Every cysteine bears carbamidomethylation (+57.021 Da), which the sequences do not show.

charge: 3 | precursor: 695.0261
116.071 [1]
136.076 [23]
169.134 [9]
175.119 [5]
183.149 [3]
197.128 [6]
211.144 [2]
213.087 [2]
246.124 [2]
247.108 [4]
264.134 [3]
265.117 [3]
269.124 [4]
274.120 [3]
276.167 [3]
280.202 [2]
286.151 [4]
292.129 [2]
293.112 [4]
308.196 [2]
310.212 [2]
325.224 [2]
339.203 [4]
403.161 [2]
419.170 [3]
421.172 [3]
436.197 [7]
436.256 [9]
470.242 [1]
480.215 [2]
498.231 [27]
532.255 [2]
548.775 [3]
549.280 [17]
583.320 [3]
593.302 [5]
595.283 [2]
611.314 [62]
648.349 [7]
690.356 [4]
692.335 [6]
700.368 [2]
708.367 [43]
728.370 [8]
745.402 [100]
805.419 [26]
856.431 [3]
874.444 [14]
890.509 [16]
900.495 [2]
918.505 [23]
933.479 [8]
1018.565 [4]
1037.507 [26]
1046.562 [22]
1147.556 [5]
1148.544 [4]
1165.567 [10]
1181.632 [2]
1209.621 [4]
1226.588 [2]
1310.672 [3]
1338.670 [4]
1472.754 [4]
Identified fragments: y1 = 175.119; y2 = 276.167; y3 = 436.197; y4 = 549.280; y5 = 648.349; y6 = 745.402; y7 = 874.444; y8 = 1037.507; y9 = 1165.567; y12 = 1472.754; b2 = 286.151; b4 = 498.231; b5 = 611.314; b6 = 708.367; b7 = 805.419; b8 = 918.505; b9 = 1046.562; b10 = 1209.621; b11 = 1338.670; y3-NH3 = 419.170; y4-NH3 = 532.255; y6-NH3 = 728.370; y7-H2O = 856.431; y9-H2O = 1147.556; y9-NH3 = 1148.544; b2-NH3 = 269.124; b4-H2O = 480.215; b5-H2O = 593.302; b6-H2O = 690.356; b8-H2O = 900.495; a5 = 583.320; a8 = 890.509; a9 = 1018.565; a10 = 1181.632; a11 = 1310.672; int PV-CO = 169.134; int LP-CO = 183.149; int PV = 197.128; int LP = 211.144; int PD = 213.087; int QY-CO = 264.134; int YE-CO = 265.117; int LC = 274.120; int QY = 292.129; int YE = 293.112; int LPP = 308.196; int PVL = 310.212; int PIQ = 339.203; int QYE-H2O = 403.161; int QYE = 421.172; int PPIQ = 436.256; int PVLC = 470.242; imm Y = 136.076
Hits: {"ERPDLPPIQYEPVLCTR": "99%"}
PTMs: only the fixed ones; Molecular formula: C92H147N25O28S; Share of listed intensity explained: 94%; Bond coverage: 14 of 16; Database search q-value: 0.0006; Residues the ladder does not order: E1-R2, P3-D4

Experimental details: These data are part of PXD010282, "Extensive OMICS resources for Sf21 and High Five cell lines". The study covers Spodoptera frugiperda and Trichoplusia ni. Recorded for this sample: strain: Sf21; material: cells; extract: tryptic peptides, high pH reversed-phase prefractionated; method: MaxQuant Andromeda peak list, HCD FTMS. Digested with trypsin. The peak lists were processed by MaxQuant, which moves fragments of known charge to their 1+ m/z.